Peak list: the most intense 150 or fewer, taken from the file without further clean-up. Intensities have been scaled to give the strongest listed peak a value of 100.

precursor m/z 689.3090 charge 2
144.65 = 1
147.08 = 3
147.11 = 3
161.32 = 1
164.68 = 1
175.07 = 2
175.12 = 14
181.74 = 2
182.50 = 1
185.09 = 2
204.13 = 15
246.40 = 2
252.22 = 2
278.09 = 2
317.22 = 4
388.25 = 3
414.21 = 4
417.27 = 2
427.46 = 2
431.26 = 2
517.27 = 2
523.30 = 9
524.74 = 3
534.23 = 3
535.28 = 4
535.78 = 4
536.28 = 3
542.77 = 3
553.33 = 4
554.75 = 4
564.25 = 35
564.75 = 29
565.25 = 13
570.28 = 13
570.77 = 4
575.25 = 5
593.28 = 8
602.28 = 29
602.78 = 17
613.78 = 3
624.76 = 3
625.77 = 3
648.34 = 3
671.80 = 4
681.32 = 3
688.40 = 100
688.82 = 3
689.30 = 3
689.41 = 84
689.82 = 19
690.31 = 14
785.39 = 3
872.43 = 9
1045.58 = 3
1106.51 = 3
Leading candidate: SSPSM[Oxidation]SHMEALGK (very strong, 99%)
Modified residues: oxidation on M5; Molecular formula: C55H92N16O21S2; Precursor error: -2.2 ppm; Intensity explained: 22%; Bonds covered: 9 of 12; Stretches of unproven order: S4-M5, M8-E9
Peak identities: 147.08 [a2], 147.11 [y1], 175.07 [b2], 204.13 [y2], 317.22 [y3], 388.25 [y4], 570.28 [y11-CH4SO++], 593.28 [y11-H2O++], 602.28 [y11++], 602.78 [y11++ iso1], 648.34 [y6], 785.39 [y7], 872.43 [y8], 1106.51 [y10]

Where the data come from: The material is from Rattus norvegicus. Conditions of this sample: material: beta cell line (insulinoma cells); extract: anti-FLAG co-immunoprecipitate, on-bead tryptic digest. Protease used: trypsin. The measurements used Q Exactive as the mass spectrometer and HCD for fragmentation.